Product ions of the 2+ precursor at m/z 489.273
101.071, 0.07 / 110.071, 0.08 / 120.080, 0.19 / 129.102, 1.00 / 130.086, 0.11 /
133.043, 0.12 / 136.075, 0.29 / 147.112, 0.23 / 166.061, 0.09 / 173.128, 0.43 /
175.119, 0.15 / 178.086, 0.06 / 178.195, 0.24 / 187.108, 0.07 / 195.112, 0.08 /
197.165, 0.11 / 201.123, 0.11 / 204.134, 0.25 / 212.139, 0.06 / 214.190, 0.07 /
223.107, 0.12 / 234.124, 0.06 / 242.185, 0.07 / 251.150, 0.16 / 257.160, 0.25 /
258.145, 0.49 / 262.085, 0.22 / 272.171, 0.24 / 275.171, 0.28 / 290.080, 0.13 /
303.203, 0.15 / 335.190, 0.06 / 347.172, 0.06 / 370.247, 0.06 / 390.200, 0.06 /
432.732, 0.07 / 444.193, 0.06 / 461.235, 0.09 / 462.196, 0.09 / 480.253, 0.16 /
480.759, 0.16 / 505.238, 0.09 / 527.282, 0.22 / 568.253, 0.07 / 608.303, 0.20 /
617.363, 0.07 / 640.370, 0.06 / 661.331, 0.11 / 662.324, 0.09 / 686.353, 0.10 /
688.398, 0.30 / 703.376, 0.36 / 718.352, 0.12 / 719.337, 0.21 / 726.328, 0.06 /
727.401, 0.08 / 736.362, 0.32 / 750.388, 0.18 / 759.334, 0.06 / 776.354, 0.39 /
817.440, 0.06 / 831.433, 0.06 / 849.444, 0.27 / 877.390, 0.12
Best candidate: KIQFADQK
Probability correct: 99%
Formula: C44H72N12O13
Calculated mass: 976.5342 Da
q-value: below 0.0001
From protein: Isoform 2 of Adenosylhomocysteinase 3 (AHCYL2, Q96HN2-2)
Taxon: Homo sapiens
Order not shown by the fragments: none
Peaks accounted for: Q immonium 101.07, F immonium 120.08, y1-H2O 129.10, y1-NH3 130.09, y1 147.11, a2 214.19, b2 242.19, y2-H2O 257.16, y2-NH3 258.15, y2 275.17, internal QFA 347.17, b3 370.25, y3 390.20, y4 461.24, internal QFAD 462.20, p-NH3++ 480.76, y5 608.30, b6-NH3 686.35, b6 703.38, y6-H2O 718.35, y6-NH3 719.34, y6 736.36, b7 831.43, y7 849.44

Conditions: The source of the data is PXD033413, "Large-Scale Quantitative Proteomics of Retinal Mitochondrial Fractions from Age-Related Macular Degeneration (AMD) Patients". Sample from Homo sapiens. Sample conditions: material: retinal pigment epithelium, organelle-enriched fraction; clinical group: early AMD (Minnesota Grading System stage 2). The sample was digested using trypsin. The data come from Orbitrap Fusion Lumos.